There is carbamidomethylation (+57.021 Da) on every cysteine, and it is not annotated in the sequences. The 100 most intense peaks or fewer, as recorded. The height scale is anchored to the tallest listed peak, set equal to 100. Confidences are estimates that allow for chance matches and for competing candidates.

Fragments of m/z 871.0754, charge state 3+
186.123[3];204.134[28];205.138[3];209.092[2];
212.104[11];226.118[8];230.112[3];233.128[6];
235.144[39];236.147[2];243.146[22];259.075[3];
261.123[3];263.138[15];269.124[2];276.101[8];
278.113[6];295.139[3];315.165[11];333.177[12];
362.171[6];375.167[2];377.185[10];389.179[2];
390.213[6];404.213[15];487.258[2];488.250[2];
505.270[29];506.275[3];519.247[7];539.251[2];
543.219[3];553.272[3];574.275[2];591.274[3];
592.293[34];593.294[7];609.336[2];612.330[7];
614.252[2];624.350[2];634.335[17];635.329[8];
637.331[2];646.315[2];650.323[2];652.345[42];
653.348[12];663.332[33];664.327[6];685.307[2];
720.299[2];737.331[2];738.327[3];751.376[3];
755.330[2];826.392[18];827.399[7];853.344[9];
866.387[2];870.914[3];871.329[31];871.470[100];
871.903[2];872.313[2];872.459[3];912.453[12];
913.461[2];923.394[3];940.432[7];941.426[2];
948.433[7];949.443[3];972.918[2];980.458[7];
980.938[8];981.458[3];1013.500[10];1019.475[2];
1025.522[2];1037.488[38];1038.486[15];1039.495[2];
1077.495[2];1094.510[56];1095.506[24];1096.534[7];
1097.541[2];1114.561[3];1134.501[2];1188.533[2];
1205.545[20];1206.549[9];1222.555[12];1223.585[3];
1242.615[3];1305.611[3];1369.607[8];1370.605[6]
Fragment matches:
y2 204.134
y3 333.177
y4 404.213
y6 592.293
y7 663.332
y8 826.392
y9 940.432
y10 1037.488
y10++ 519.247
y11 1094.510
y12 1222.555
y13 1369.607
y13++ 685.307
b2 263.138
b3 377.185
b4 505.270
b5 652.345
b7 912.453
b8 1013.500
b9 1114.561
b10 1242.615
y2-H2O 186.123
y3-H2O 315.165
y6-H2O 574.275
y10-H2O 1019.475
y11-NH3 1077.495
y11-NH3++ 539.251
y12-NH3 1205.545
y13-CH4SO 1305.611
b4-H2O 487.258
b4-NH3 488.250
b5-H2O 634.335
b5-NH3 635.329
b9-H2O 1096.534
a2 235.144
a5 624.350
int(PN) 212.104
int(TQ) 230.112
int(PY-CO) 233.128
int(NK) 243.146
int(PY) 261.123
int(GPN) 269.124
int(QM(+15.99)) 276.101
int(YN) 278.113
int(PYT) 362.171
int(PNY) 375.167
int(NKF) 390.213
int(YNKF) 553.272
int(PYTTQ) 591.274
y2 iso1 205.138
a2 iso1 236.147
b4 iso1 506.275
y6 iso1 593.294
b5 iso1 653.348
y8 iso1 827.399
b7 iso1 913.461
y10 iso1 1038.486
y10 iso2 1039.495
y11 iso1 1095.506
b9-H2O iso1 1097.541
y12-NH3 iso1 1206.549
y13 iso1 1370.605
Assignment: VYNKFPYTTQM(+15.99)QGPNYASTAEGK
Probability correct: 99%
Also possible: none found
Modifications: oxidation on M11 | Formula: C116H171N29O38S | Mass error: -0.6 ppm | Intensity explained: 73% | Cleavages seen: 18 of 22 | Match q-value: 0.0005 | Observed mass: 2610.204 Da | Stretches of unproven order: V1-Y2, P6-Y7, S18-T19, G22-K23

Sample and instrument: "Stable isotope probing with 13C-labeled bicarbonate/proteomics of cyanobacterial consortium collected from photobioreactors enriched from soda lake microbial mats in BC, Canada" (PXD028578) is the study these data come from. The sample analysed here came from Phormidium sp. OSCR. Conditions of this sample: material: cell pellet; treatment: 13C-bicarbonate (2% 13C); setting: stirred photobioreactor, 16:8 h light:dark. Digestion was done with trypsin. Instrument: Q Exactive (fragmentation by HCD).